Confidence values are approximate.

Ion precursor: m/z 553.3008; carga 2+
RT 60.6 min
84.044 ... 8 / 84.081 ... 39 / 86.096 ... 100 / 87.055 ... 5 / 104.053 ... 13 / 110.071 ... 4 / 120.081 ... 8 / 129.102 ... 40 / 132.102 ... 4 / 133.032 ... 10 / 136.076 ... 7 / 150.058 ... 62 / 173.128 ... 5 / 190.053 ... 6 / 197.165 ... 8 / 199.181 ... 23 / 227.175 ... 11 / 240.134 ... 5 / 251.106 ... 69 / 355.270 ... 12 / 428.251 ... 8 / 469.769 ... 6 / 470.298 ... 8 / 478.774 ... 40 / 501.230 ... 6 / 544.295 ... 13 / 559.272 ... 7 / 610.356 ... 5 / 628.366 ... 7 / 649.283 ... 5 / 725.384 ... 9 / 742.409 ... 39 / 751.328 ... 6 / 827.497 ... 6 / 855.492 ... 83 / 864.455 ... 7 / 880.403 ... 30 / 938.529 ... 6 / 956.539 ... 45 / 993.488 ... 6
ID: KLIDGTNITM (almost certain)
PTMs: none; Chemical formula: C47H84N12O16S; Calculated monoisotopic mass: 1104.5849 Da; Mass error: +1.9 ppm; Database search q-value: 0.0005; Protein: Katanin-interacting protein (KATNIP, O60303); Neutral mass: 1104.587 Da
Ion assignments: 84.081 = immonium K-NH3, 86.096 = immonium L/I, 87.055 = immonium N, 104.053 = immonium M, 150.058 = y1, 199.181 = int(LI-CO), 227.175 = int(LI), 251.106 = y2, 355.270 = b3, 428.251 = b8++, 469.769 = b9-H2O++, 470.298 = b4, 478.774 = b9++, 544.295 = precursor-H2O++, 610.356 = b6-H2O, 628.366 = b6, 725.384 = b7-NH3, 742.409 = b7, 751.328 = y7, 827.497 = a8, 855.492 = b8, 938.529 = b9-H2O, 956.539 = b9

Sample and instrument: Sample from Homo sapiens. The sample: run type: fraction series; strain: SK-N-MC expressing HLA-A*02:01; material: cells; health: Ewing sarcoma; treatment: interferon gamma; dose: 100 IU/mL; time: 24 h; extract: HLA class I peptides (bb7.2 immunoprecipitation); fraction: 9. The experiment did not involve protease digestion of the sample. How were the spectra acquired? On Orbitrap Fusion, using HCD.